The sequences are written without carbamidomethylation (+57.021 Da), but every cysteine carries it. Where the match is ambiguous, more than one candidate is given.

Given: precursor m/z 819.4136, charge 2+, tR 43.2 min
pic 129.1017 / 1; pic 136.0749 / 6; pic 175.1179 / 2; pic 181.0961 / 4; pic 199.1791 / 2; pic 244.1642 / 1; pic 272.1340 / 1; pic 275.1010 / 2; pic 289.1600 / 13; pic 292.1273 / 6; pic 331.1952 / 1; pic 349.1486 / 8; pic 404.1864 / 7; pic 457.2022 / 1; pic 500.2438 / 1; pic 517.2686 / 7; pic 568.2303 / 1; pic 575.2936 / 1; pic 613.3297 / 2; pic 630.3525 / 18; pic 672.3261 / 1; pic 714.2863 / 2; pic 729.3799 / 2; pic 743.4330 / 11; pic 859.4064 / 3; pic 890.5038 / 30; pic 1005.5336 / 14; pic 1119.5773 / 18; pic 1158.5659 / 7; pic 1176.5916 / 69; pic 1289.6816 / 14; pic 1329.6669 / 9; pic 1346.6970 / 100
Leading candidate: YQGLGNDFILIDNR
Confidence in the match: 0.99
Modified residues: none; Chemical formula: C73H112N20O23; Precursor error: -5.0 ppm; Backbone bonds with an ion: 12 of 13; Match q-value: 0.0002; From protein: diaminopimelate epimerase (PPAR00522_LOCUS17895, A0A7S0VFM3); Residues: 33-46; Neutral mass: 1636.813 Da
Ions assigned: {"1346.70": "y12", "1176.59": "y10", "890.50": "y7", "1119.58": "y9", "630.35": "y5", "1289.68": "y11", "1005.53": "y8", "289.16": "y2", "743.43": "y6", "1329.67": "y12-NH3", "349.15": "b3", "517.27": "y4", "404.19": "y3", "292.13": "b2", "136.07": "imm. Y", "175.12": "y1", "275.10": "b2-NH3", "613.33": "y5-NH3", "272.13": "y2-NH3", "500.24": "y4-NH3"}

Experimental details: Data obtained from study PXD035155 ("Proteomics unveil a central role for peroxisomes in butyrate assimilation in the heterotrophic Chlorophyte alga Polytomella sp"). Species: Polytomella sp. SAG 198.80. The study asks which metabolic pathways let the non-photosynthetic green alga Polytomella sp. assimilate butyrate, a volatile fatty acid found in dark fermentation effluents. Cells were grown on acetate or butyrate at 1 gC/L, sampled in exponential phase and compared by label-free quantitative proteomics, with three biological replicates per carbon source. The sample: strain: SAG 198.80; material: cells; medium: HAP medium with acetate (1 gC/L); time: exponential growth phase. The proteins had been digested by trypsin. Data were collected on Q Exactive HF.